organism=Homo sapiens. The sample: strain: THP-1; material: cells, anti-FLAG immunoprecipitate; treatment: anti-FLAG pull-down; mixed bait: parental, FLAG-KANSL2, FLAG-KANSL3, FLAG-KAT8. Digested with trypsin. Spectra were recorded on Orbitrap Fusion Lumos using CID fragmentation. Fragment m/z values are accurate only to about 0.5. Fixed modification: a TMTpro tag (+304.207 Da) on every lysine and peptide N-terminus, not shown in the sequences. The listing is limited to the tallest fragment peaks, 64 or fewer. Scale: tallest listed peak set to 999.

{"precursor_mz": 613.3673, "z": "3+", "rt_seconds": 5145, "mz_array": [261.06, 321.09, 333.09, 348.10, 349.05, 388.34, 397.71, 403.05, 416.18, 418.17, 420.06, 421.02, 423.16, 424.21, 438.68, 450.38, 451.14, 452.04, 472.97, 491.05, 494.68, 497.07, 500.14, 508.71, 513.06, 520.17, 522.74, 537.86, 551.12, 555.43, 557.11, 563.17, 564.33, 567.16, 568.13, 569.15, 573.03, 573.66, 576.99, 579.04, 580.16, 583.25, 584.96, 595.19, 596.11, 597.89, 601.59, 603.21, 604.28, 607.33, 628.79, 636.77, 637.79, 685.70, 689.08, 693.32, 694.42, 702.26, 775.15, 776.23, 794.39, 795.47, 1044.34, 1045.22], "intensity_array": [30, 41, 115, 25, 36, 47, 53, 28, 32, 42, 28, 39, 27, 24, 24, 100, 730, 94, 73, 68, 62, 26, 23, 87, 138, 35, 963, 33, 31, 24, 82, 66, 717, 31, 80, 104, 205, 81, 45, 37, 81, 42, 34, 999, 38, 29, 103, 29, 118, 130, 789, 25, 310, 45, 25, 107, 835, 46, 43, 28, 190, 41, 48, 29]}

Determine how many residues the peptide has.
It contains 12 residues.

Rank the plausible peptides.
GLAGVENVTELK
Estimated confidence: very strong

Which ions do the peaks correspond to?
y1 +K at 451.14 | y2 +L at 564.33 | y3 +E at 693.32 | y4 +T at 794.39 | y7(2+) +ENV at 569.15 | b4 at 603.21 | b5 +V at 702.26 | b6(2+) +E at 416.18 | b8(2+) +NV at 522.74 | b9(2+) +T at 573.03 | b10(2+) +E at 637.79 | b11(2+) +L at 694.42 | b10-18(2+) at 628.79 | parent-18(3+) at 607.33 | y1 isotope at 452.04 | y4 isotope at 795.47

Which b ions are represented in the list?
b4, b5, b6, b8, b9, b10 and b11.